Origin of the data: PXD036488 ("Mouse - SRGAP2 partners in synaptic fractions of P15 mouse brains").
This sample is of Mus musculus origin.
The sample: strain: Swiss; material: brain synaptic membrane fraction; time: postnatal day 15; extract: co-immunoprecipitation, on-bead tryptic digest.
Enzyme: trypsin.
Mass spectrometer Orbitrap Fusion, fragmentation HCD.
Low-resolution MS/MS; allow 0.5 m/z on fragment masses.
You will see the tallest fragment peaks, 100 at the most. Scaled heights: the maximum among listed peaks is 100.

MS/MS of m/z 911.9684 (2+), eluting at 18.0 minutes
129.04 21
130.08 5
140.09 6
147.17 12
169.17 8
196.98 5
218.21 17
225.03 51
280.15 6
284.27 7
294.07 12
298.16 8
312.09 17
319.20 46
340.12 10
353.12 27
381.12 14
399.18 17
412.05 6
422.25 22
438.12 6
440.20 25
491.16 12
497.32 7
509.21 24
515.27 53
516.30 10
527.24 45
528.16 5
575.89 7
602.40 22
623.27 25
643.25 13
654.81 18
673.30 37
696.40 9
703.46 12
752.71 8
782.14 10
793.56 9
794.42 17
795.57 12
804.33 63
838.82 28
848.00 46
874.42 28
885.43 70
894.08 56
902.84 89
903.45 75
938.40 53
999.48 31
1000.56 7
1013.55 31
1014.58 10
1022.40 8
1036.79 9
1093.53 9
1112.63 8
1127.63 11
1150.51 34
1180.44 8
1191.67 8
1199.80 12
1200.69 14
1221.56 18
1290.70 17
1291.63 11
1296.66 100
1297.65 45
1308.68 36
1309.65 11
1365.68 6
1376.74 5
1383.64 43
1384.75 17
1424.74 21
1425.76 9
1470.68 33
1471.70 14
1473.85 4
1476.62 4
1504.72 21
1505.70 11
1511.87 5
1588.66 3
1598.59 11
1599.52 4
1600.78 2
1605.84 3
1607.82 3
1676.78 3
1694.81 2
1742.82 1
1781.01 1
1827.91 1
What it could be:
1) KSHSSPSLNPDASPVTAK [confident, 99%]
Molecular formula: C77H127N23O28 | Monoisotopic mass: 1821.9221 Da | Mass error: +0.1 ppm | Matched intensity: 65% | Bond coverage: 15 of 17 | Protein: PH and SEC7 domain-containing protein 3 (Psd3, Q2PFD7) | Protein positions: 997-1014 | Taxon: Mus musculus | Order not shown by the fragments: P6-S7, P10-D11
Peak annotations: 1296.66 y_13, 902.84 parent-H2O^2, 885.43 y_9, 804.33 y_16^2, 938.40 b_9, 515.27 y_5, 319.20 y_3, 848.00 y_17^2, 527.24 b_5, 1297.65 y_13+i, 1383.64 y_14, 673.30 y_7, 1308.68 b_13, 1150.51 b_11, 1470.68 y_15, 999.48 y_10, 838.82 b_17^2 or y_17-H2O^2, 353.12 b_3, 440.20 b_4, 509.21 b_5-H2O, 602.40 y_6, 422.25 b_4-H2O, 129.04 y_1-H2O, 1504.72 b_15, 1221.56 b_12, 654.81 b_13^2, 1384.75 y_14+i, 218.21 y_2, 1471.70 y_15+i, 147.17 y_1, 703.46 b_14^2, 1505.70 b_15+i, 1309.65 b_13+i, 516.30 y_5+i, 1112.63 y_11, 1000.56 y_10+i, 497.32 y_5-H2O, 575.89 b_11^2, 412.05 a_4, 1365.68 y_14-H2O, 528.16 b_5+i, 1476.62 a_15, 1588.66 b_16-NH3, 1607.82 y_16, 1605.84 b_16, 1694.81 y_17